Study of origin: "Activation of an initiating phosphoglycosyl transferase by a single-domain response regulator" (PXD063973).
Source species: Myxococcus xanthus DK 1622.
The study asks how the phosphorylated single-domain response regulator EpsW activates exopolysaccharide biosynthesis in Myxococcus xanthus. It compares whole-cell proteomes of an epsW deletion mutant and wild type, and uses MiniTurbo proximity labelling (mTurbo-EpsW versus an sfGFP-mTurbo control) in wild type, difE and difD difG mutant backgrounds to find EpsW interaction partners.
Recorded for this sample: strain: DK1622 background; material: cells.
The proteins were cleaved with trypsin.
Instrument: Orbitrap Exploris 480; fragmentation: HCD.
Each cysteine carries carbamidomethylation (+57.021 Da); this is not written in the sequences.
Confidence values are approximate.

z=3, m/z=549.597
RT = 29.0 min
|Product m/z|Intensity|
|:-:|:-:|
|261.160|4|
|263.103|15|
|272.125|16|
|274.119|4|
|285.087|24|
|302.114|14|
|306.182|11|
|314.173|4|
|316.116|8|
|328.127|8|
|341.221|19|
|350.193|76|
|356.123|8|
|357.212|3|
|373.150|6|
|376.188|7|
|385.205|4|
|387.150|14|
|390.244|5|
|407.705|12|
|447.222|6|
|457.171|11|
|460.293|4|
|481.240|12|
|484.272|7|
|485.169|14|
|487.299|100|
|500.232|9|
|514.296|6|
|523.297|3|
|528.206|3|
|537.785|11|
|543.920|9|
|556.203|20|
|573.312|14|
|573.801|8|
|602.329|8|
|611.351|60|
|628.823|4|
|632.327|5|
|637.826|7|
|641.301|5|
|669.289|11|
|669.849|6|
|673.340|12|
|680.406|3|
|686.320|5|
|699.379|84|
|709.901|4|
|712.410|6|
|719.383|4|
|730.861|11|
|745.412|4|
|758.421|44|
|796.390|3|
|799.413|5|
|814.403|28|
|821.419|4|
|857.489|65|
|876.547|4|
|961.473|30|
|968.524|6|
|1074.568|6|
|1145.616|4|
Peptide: WDAEALFDPDPSKR (prob. 0.99)
Calculated mass: 1645.7736 Da
Bonds covered: 11 of 13
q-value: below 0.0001
Protein: Polyketide synthase (MXAN_4528, Q1D3S7)
Location: 77-90
Order not fixed by the main ion series: S12-R14
Assigned peaks:
390.244	y3
487.299	y4
602.329	y5
699.379	y6
350.193	y6²⁺
814.403	y7
407.705	y7²⁺
961.473	y8
481.240	y8²⁺
1074.568	y9
537.785	y9²⁺
1145.616	y10
573.312	y10²⁺
637.826	y11²⁺
673.340	y12²⁺
730.861	y13²⁺
302.114	b2
373.150	b3
686.320	b6
796.390	y7-H2O
628.823	y11-H2O²⁺
274.119	a2
543.920	prec-NH3³⁺
261.160	internal LF
263.103	internal FD
272.125	internal AEA
314.173	internal EAL
316.116	internal DAE
376.188	internal LFD
387.150	internal DAEA
447.222	internal ALFD